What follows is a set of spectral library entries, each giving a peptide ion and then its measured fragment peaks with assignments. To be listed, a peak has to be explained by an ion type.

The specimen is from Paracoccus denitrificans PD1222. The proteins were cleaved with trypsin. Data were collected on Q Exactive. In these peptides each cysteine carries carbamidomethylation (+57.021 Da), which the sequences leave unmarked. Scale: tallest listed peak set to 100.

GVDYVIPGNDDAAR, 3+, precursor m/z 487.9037
129.103  100% "a2"
136.076  29% "imm Y"
155.082  16% "PG internal"
157.097  32% "b2"
175.119  25% "y1"
235.145  13% "YV-28 internal"
251.103  38% "DY-28 internal"
263.139  10% "YV internal"
272.124  29% "b3"
279.098  58% "DY internal"
317.193  36% "y3"
378.166  32% "VDY internal"
399.673  11% "y8-17^2"
407.193  16% "a4"
408.186  59% "y8^2"
432.221  29% "y4"
435.188  23% "b4"
506.260  9% "a5"
534.259  13% "b5"
547.248  15% "y5"
661.290  17% "y6"
718.312  50% "y7"
798.338  13% "y8-17"
815.364  79% "y8"
ID confidence: 99%

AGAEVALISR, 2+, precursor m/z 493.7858
72.082  55% "imm V"
86.097  100% "imm L/I"
129.066  21% "b2"
175.119  23% "y1"
200.102  14% "b3"
258.108  8% "GAE internal"
375.237  8% "y3"
559.358  37% "y5"
658.425  23% "y6"
787.465  11% "y7"
ID confidence: 99%